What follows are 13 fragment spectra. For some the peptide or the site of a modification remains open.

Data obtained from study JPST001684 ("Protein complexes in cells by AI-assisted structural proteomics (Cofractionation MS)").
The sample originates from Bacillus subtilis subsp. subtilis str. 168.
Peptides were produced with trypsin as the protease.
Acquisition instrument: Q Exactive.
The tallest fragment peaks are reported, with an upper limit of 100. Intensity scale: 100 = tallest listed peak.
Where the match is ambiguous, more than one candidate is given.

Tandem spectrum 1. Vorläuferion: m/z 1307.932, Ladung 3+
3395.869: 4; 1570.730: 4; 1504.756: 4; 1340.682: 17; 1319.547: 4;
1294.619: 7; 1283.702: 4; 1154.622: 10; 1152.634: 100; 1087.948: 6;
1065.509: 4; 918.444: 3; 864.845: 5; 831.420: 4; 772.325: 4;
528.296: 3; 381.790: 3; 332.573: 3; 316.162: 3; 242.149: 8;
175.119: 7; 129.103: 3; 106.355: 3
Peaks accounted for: 1152.634 y12; 1340.682 y14; 175.119 y1; 1087.948 b19++; 864.845 b15++; 772.325 b7; 1283.702 y13; 528.296 y11++
Leading candidate: EREAGNDEAHLM(ox)DEDFVEALEYGMPPTGGLGIGIDR with an M+2 precursor
Estimated probability: 60%

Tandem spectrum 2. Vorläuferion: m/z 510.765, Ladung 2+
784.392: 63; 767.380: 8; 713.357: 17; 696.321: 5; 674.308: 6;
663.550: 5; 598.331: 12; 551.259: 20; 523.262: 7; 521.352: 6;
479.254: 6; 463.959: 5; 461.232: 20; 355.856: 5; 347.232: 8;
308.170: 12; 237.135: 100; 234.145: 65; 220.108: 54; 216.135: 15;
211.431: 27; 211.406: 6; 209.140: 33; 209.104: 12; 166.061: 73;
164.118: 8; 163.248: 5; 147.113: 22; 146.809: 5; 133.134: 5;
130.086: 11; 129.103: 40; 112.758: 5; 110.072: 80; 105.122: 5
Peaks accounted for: 237.135 b2; 110.072 imm(H); 234.145 y2; 784.392 y7; 129.103 y1-H2O; 209.140 a2; 147.113 y1; 461.232 y8++; 713.357 y6; 216.135 y2-H2O; 598.331 y5; 308.170 b3; 209.104 internal HA; 130.086 y1-NH3; 347.232 y3; 767.380 y7-NH3; 674.308 b6; 696.321 y6-NH3
Leading candidate: VHAN(deam)NHISK
Estimated probability: 95%
PTMs: deamidation on N4
Calculated mass: 1019.5148 Da

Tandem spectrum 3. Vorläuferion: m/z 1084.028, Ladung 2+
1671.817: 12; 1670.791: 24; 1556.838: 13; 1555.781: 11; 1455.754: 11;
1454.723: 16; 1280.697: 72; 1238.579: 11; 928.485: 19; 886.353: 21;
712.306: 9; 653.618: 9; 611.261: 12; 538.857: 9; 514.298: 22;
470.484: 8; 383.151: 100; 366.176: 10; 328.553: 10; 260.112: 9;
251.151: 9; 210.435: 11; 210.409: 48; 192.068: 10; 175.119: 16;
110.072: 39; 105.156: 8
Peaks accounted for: 383.151 b3; 1280.697 y12; 110.072 imm(H); 1670.791 y15; 514.298 y4; 886.353 b7; 928.485 y8; 1454.723 y13; 175.119 y1; 611.261 b5; 1238.579 b11; 1555.781 y14; 366.176 internal HLD; 712.306 b6; 251.151 internal HL
Leading candidate: AC[+71.0371]HLDTC[+71.0371]PVGVATQNPELR with an M+1 precursor
Estimated probability: 90%

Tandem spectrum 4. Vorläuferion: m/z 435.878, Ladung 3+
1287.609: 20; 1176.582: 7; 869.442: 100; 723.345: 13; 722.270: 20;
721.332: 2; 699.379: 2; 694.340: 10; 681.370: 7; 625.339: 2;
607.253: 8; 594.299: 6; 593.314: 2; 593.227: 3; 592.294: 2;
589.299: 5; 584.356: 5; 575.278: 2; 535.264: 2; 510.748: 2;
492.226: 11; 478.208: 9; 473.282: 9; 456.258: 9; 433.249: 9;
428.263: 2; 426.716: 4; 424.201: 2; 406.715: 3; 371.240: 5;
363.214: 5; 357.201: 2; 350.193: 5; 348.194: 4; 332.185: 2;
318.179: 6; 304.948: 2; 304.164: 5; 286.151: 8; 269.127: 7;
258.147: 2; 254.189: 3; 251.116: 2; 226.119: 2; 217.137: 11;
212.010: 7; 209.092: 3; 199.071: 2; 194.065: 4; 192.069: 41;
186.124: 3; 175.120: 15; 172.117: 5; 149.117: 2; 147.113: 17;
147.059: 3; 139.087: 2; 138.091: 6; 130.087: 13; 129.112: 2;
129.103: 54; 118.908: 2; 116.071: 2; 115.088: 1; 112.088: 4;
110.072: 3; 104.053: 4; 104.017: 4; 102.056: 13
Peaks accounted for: 722.270 y5; 175.120 y1; 102.056 a1; 492.226 y3; 456.258 b4; 607.253 y4; 286.151 b2; 1176.582 y9; 269.127 b2-NH3; 681.370 b6-H2O; 318.179 y2; 584.356 b5; 371.240 a3; 350.193 b6++; 112.088 imm(R-NH3); 428.263 a4; 510.748 y8++; 699.379 b6; 129.112 imm(R)
Leading candidate: ERLGKDDC[+71.0371]E[+14.0157]R
Estimated probability: 30%
Alternatives: ERLGKDD[+14.0157]C[+71.0371]ER (prob. 10%)

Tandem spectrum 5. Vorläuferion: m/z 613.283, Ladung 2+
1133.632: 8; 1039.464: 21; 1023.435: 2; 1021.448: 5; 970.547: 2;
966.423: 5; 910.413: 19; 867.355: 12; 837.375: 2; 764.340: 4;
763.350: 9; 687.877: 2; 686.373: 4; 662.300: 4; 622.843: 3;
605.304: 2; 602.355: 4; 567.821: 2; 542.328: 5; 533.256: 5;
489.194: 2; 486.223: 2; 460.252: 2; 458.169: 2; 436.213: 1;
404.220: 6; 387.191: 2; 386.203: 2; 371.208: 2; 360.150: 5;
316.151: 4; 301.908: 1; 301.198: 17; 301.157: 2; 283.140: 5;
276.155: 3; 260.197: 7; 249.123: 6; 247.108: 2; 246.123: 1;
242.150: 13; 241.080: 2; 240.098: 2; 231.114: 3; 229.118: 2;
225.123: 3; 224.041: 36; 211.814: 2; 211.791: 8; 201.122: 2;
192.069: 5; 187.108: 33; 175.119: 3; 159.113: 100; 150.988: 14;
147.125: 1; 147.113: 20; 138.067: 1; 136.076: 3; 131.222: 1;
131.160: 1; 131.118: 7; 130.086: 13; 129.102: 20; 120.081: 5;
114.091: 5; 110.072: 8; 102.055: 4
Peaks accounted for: 159.113 a2; 187.108 b2; 1039.464 y8; 147.113 y1; 129.102 y1-H2O; 910.413 y7; 130.086 y1-NH3; 763.350 y6; 404.220 y3; 249.123 internal FT; 120.081 imm(F); 1021.448 y8-H2O; 533.256 y4; 316.151 b3; 662.300 y5; 102.055 imm(E); 231.114 internal FT-H2O; 276.155 y2; 229.118 internal VE; 387.191 y3-NH3; 386.203 y3-H2O; 201.122 internal VE-CO
Leading candidate: SVEFTEEQQ(deam)K
Estimated probability: 98%
PTMs: deamidation on Q9
Calculated mass: 1224.5510 Da

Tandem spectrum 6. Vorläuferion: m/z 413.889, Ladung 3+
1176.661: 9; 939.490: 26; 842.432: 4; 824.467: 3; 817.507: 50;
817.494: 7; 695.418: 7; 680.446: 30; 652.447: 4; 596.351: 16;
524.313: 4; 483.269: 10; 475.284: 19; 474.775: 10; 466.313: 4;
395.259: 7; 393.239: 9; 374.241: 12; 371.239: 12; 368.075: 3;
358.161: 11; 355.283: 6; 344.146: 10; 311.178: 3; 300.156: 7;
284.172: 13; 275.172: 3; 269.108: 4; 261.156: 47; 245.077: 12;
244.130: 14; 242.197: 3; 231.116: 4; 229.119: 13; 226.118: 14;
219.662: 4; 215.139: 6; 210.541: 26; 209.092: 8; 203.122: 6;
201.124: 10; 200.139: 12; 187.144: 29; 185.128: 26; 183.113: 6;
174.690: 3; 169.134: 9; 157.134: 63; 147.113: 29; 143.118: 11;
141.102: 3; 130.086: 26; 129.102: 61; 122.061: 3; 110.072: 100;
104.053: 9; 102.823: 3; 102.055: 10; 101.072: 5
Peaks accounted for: 110.072 imm(H); 157.134 a2; 129.102 y1-H2O; 147.113 y1; 939.490 y8; 130.086 y1-NH3; 185.128 b2; 596.351 y5; 284.172 y2; 102.055 imm(E); 483.269 y4; 344.146 internal DEV; 695.418 y6; 101.072 imm(Q); 824.467 y7
Leading candidate: IANDEVIQAHK with an M+2 precursor
Estimated probability: 75%
Alternatives: IAN(deam)DEVIQAHK with an M+1 precursor (prob. 10%)

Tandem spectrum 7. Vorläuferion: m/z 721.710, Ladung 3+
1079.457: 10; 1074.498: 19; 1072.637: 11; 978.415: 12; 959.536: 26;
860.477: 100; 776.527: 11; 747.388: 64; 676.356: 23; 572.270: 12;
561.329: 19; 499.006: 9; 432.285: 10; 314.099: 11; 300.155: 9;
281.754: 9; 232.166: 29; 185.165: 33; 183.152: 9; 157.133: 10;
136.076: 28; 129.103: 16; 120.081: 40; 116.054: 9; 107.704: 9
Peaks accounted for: none made
Leading candidate: unidentified

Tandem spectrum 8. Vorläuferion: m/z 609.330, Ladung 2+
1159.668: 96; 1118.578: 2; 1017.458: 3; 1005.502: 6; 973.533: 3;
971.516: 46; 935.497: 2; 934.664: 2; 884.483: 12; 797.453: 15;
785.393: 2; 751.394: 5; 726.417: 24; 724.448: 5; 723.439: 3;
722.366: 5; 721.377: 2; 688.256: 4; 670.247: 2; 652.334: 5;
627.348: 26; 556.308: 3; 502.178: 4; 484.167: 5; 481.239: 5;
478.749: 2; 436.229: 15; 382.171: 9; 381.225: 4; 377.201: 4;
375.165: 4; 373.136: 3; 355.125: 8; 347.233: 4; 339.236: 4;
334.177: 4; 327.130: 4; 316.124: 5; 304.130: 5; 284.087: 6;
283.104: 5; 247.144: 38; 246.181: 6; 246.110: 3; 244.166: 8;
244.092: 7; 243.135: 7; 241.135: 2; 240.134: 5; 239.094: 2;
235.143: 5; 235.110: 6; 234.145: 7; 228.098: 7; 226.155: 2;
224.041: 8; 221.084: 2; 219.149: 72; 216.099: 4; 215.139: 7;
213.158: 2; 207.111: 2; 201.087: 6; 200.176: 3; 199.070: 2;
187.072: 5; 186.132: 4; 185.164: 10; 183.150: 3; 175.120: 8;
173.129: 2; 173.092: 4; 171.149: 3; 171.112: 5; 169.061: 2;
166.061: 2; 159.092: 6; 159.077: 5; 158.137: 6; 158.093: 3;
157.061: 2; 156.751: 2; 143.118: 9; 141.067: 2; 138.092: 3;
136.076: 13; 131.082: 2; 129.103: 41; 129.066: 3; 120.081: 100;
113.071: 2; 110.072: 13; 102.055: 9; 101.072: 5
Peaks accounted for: 120.081 imm(F); 219.149 a2; 971.516 y11; 129.103 y1-H2O; 247.144 b2; 627.348 y7; 726.417 y8; 797.453 y9; 884.483 y10; 143.118 internal AV-CO; 228.098 internal SSA-H2O; 246.181 y2; 235.110 internal FS; 159.077 internal SA; 283.104 internal AN(-nh3)GG; 171.112 internal AV; 334.177 b3; 246.110 internal SSA; 556.308 y6; 131.082 internal SA-CO; 169.061 internal AN(-nh3); 141.067 internal AN(-nh3)-CO; 207.111 internal FS-CO; 1118.578 y12
Leading candidate: VFSSAVAN(-nh3)GGVVK
Estimated probability: 70%

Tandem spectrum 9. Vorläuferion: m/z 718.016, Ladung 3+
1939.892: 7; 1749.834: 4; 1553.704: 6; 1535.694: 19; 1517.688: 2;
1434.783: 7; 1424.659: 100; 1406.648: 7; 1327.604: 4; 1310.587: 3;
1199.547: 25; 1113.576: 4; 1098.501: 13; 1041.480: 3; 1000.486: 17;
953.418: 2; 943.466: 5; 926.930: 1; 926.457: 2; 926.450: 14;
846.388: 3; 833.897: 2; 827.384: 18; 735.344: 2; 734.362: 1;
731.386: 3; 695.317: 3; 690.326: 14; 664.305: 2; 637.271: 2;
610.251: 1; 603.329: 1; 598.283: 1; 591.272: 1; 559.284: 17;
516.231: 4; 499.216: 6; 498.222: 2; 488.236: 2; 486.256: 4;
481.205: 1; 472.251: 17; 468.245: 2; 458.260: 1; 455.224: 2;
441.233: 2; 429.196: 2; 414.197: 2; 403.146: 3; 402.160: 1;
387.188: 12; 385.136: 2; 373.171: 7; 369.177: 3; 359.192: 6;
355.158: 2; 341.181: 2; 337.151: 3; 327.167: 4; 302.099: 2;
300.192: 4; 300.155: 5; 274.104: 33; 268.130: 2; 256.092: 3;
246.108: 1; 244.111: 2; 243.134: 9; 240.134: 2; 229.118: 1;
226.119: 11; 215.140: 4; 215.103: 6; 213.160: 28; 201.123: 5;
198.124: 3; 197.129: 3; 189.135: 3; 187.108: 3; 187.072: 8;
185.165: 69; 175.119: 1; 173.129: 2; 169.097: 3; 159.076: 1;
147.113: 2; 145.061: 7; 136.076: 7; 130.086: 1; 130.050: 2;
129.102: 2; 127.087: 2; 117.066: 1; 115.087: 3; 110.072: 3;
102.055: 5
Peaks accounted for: 1424.659 y13; 185.165 a2; 274.104 internal SGE; 213.160 b2; 1199.547 y11; 1535.694 y14-H2O; 827.384 y7; 559.284 y5; 472.251 y4; 926.450 y8; 690.326 y6; 1098.501 y10; 387.188 internal LSGE; 226.119 internal PQ; 243.134 internal EI; 187.072 internal GE; 145.061 internal SG; 1939.892 y18; 373.171 internal TGDV; 1406.648 y13-H2O; 1553.704 y14; 215.103 internal DV; 499.216 internal PQTGD; 300.155 internal GEI; 102.055 imm(E); 201.123 internal LS; 327.167 internal PQT; 300.192 b3; 215.140 internal EI-CO; 486.256 b5; 1327.604 y12; 187.108 internal DV-CO; 198.124 internal PQ-CO; 337.151 y6-NH3++; 1041.480 y9; 1310.587 y12-NH3; 110.072 imm(H); 256.092 internal SGE-H2O; 468.245 b5-H2O; 833.897 y15++; 414.197 y7++; 173.129 internal LS-CO; 664.305 y12++; 455.224 y4-NH3; 429.196 internal GEIE; 159.076 internal TG; 591.272 y11-H2O++; 598.283 internal PQTGDV; 117.066 internal SG-CO; 458.260 a5; 175.119 y1; 402.160 internal QTGD; 926.930 y17++
Leading candidate: VLSGEIEPQTGDVHMSPGE(me)R
Estimated probability: 85%
PTMs: methylation on E19
Calculated mass: 2151.0266 Da

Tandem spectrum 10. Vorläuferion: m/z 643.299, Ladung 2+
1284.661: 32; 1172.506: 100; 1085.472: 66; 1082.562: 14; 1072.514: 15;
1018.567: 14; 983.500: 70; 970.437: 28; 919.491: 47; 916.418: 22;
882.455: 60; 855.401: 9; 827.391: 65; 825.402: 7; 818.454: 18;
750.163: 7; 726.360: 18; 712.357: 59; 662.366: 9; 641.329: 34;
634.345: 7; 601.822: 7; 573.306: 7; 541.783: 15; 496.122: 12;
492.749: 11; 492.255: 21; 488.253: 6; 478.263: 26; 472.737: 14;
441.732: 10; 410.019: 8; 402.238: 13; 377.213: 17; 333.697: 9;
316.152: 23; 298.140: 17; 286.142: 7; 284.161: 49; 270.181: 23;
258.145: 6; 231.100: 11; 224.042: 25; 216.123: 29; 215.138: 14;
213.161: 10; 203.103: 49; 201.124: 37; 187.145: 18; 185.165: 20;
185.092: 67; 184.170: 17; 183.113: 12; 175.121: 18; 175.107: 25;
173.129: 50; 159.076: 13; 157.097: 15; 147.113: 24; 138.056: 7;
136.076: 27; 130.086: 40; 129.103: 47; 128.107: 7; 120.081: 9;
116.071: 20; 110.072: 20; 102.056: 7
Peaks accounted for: 1172.506 y10; 1085.472 y9; 827.391 y7; 712.357 y6; 173.129 a2; 201.124 b2; 641.329 y5; 970.437 y8; 136.076 imm(Y); 478.263 y4; 316.152 b3; 175.121 y1; 298.140 b3-H2O; 377.213 y3; 183.113 b2-H2O
Leading candidate: ISDE(me)DAYTTTR
Estimated probability: 90%
PTMs: methylation on E4
Calculated mass: 1284.5834 Da

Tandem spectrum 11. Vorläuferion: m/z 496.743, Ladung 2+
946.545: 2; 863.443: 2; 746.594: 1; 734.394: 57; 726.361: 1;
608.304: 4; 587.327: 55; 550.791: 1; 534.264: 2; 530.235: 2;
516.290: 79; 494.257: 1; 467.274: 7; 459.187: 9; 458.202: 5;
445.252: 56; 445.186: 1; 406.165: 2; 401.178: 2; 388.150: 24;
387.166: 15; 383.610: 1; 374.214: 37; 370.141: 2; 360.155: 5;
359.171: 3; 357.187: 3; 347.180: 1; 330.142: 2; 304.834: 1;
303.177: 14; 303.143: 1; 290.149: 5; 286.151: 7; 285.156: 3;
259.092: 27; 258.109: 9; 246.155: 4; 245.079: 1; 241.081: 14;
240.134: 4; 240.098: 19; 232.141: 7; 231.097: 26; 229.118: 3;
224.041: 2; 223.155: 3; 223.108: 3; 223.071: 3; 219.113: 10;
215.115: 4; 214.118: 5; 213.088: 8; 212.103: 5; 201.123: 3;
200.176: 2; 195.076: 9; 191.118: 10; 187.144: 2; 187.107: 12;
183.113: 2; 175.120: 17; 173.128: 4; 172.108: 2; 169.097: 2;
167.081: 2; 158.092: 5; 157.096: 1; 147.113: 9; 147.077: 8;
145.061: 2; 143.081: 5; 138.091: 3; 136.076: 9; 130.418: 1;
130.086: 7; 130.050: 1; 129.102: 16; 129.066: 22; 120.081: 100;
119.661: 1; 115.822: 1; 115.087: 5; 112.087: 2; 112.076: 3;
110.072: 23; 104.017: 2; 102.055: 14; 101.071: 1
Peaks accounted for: 120.081 imm(F); 516.290 y6; 734.394 y8; 445.252 y5; 587.327 y7; 374.214 y4; 259.092 b2; 231.097 a2; 388.150 b3-H2O; 129.066 internal AG; 175.120 y1; 241.081 b2-H2O; 303.177 y3; 102.055 a1; 219.113 internal FA; 191.118 internal FA-CO; 459.187 b4-H2O; 232.141 y2; 286.151 y3-NH3; 143.081 internal AA; 115.087 internal AA-CO; 290.149 internal FAA; 158.092 y1-NH3; 214.118 internal AAA; 215.115 y2-NH3; 285.156 internal AAAA; 357.187 y4-NH3; 112.087 imm(R-NH3); 406.165 b3; 530.235 b5-H2O; 863.443 y9; 101.071 internal AG-CO
Leading candidate: EQ(deam)FAAAAAGR
Estimated probability: 99%
PTMs: deamidation on Q2
Calculated mass: 991.4723 Da

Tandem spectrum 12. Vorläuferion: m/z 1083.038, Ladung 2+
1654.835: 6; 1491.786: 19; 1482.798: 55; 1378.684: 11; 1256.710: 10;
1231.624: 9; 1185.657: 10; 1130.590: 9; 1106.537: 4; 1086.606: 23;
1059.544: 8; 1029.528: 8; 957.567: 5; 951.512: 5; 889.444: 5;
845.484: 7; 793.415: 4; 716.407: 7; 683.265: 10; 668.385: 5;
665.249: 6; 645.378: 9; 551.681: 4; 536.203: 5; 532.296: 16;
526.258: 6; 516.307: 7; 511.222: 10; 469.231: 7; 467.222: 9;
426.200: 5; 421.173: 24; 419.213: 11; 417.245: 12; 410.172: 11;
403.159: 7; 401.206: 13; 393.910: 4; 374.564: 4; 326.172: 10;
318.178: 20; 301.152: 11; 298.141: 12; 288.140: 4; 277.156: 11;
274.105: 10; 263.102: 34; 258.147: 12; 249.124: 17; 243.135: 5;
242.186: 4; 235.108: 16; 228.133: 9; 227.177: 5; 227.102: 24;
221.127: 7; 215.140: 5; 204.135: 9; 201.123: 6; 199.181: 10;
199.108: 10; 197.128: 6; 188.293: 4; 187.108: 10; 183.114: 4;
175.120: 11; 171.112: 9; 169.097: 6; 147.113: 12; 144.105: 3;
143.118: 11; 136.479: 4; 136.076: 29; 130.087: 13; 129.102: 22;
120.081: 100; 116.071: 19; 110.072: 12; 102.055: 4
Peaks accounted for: 120.081 imm(F); 1482.798 y13; 263.102 b2; 227.102 internal PE; 421.173 internal DFTG; 1086.606 y9; 129.102 y1-H2O; 249.124 internal FT; 235.108 a2; 532.296 y4; 130.087 y1-NH3; 401.206 y3-H2O; 147.113 y1; 298.141 internal PEA; 258.147 y2-H2O; 410.172 b3; 143.118 internal AV-CO; 419.213 y3; 683.265 b6; 1185.657 y10; 274.105 internal TGD; 1256.710 y11; 511.222 b4; 199.108 internal PE-CO; 199.181 internal LI-CO; 171.112 internal AV; 645.378 y5; 716.407 y6; 221.127 internal FT-CO; 665.249 b6-H2O; 1654.835 y15; 957.567 y8; 243.135 internal EL; 227.177 internal LI; 215.140 internal EL-CO; 102.055 imm(E)
Leading candidate: FDFTGDPEAVELQALIE(me)EK
Estimated probability: 75%
Alternatives: FDFTGDPEAVELQALIEE(me)K (prob. 15%)

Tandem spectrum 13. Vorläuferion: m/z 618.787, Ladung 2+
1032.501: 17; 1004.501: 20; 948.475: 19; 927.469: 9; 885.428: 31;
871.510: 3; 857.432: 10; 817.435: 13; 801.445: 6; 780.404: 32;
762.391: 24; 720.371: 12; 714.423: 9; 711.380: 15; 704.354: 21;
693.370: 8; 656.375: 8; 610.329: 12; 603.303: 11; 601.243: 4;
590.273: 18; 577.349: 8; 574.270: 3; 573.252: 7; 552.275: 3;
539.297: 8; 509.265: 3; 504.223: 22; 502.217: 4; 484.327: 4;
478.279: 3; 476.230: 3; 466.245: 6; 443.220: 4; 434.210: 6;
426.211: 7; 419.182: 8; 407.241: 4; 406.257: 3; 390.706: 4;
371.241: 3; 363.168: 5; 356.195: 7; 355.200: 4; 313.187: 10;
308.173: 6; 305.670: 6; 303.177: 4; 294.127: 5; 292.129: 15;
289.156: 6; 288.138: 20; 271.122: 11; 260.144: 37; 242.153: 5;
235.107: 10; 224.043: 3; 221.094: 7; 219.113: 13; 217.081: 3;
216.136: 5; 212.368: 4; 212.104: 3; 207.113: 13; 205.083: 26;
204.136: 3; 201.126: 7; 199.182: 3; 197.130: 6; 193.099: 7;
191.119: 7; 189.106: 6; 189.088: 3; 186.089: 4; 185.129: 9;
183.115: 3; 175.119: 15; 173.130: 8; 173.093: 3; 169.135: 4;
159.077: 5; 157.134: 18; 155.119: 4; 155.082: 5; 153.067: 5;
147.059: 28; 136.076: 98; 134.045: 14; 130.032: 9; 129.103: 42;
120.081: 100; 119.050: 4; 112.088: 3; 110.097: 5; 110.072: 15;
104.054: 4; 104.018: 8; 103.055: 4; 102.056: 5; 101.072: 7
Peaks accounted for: 120.081 imm(F); 885.428 b8; 205.083 y2; 1004.501 a9; 1032.501 b9; 711.380 b7; 134.045 y1; 610.329 b6; 857.432 a8; 539.297 b5; 693.370 b7-H2O; 426.211 b4; 356.195 b7++; 305.670 b6++; 434.210 b8-H2O++; 443.220 b8++; 552.275 b10++; 112.088 imm(R-NH3)
Leading candidate: RPGDIATC[+71.0371]FAD
Estimated probability: 80%